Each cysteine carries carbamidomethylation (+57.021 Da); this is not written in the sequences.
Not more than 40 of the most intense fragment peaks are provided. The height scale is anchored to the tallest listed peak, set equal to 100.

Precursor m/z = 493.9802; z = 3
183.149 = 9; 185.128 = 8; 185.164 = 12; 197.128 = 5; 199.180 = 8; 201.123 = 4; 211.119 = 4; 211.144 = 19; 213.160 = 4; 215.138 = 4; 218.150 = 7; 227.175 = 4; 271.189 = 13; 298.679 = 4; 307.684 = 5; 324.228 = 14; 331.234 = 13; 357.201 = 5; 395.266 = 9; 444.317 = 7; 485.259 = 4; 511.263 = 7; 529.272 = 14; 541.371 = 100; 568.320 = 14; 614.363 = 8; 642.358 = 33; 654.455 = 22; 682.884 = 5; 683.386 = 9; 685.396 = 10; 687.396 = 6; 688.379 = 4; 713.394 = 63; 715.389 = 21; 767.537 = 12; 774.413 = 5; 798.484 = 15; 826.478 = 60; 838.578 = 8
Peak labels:
mz,ion
218.150,y2 +AK
331.234,y3 +L
444.317,y4 +L
541.371,y5 +P
271.189,y5^2
654.455,y6 +I
767.537,y7 +L
838.578,y8 +A
529.272,b5
642.358,b6 +L
713.394,b7 +A
357.201,b7^2
826.478,b8 +L
201.123,y2-17
211.119,b2-17
511.263,b5-18
614.363,a6
685.396,a7
798.484,a8
183.149,int IP-28
185.128,int LA
197.128,int TL-18
199.180,int LI-28
211.144,int IP
215.138,int TL
227.175,int LI
324.228,int LIP
395.266,int ALIP
Sequences that fit:
1) AREATLALIPLLAK (near certain, 99%)
Modifications: none; Formula: C68H122N18O18; Mass error: +0.2 ppm; Explained intensity: 84%; Cleavages seen: 8 of 13; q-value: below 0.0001; Source protein: GB1/RHD3-type G domain-containing protein (SEY1, G0RYQ1); Organism: Chaetomium thermophilum; Neutral mass: 1478.919 Da

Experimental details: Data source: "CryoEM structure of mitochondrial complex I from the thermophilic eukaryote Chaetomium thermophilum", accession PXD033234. Organism(s): Thermochaetoides thermophila. Recorded for this sample: material: purified mitochondrial complex I. The digestion used trypsin. Recorded with HCD fragmentation (instrument: Orbitrap Fusion Lumos).